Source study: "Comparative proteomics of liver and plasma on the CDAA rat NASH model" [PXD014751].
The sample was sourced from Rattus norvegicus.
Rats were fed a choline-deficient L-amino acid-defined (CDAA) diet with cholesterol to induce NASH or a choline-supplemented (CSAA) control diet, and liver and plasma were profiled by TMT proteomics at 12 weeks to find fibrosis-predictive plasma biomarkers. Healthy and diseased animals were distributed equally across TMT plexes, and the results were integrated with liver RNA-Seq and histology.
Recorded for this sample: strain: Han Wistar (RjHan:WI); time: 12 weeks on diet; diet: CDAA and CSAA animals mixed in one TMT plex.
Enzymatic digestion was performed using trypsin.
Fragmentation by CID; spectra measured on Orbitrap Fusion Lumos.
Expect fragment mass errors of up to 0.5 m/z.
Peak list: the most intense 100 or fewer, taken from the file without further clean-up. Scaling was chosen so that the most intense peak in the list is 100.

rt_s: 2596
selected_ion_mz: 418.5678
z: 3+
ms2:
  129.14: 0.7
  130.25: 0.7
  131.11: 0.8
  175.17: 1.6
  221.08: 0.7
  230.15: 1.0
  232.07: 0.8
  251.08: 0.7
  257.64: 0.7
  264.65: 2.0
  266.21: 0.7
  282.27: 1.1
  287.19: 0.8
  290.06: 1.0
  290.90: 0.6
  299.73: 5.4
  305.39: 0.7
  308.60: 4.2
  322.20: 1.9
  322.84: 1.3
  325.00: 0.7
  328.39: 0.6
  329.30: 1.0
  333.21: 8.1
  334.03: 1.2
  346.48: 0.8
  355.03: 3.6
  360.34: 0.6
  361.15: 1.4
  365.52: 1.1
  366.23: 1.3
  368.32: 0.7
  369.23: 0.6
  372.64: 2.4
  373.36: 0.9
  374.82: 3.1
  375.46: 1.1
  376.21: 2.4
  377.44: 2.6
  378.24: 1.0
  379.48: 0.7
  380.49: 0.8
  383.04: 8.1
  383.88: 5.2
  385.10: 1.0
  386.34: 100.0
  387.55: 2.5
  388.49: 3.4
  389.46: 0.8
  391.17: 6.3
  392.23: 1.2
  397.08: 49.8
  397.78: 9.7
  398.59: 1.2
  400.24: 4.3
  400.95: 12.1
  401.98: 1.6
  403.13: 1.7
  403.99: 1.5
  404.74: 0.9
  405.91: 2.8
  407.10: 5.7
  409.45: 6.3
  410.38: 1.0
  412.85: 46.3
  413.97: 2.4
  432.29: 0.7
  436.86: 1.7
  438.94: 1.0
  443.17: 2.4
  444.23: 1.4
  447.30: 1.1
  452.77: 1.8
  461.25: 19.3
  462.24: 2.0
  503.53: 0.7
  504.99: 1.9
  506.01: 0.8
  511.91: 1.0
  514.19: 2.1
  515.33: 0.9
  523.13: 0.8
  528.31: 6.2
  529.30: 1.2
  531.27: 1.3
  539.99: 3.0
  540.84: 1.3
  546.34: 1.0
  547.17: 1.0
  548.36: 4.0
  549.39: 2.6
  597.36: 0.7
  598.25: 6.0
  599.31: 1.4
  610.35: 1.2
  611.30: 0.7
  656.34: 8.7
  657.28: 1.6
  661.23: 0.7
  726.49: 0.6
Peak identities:
- b(5)++, 397.08
- precursor-H2O+++, 412.85
- y(4), 461.25
- b(4), 656.34
- y(3), 333.21
- b(3), 528.31
- y(5), 598.25
- y(5)++, 299.73
- b(2), 400.24
- y(4)-H2O, 443.17
- y(4) M+1, 462.24
- b(4) M+1, 657.28
- y(5) M+1, 599.31
- b(3) M+1, 529.30
Likeliest peptide: (+229.16)-GLQQHQTGR
Match confidence: very high
Modifications: a TMT 6/10/11-plex tag on the N-terminus | Monoisotopic mass: 1252.6839 Da | Intensity explained: 38% | Bonds covered: 5 of 8 | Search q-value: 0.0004 | Protein: Mitochondrial inner membrane protein Mpv17 (Mpv17, Q5BK62) | Taxon: Rattus norvegicus | Observed mass: 1252.682 Da | Residues whose order the peaks leave open: G1-L2, T7-R9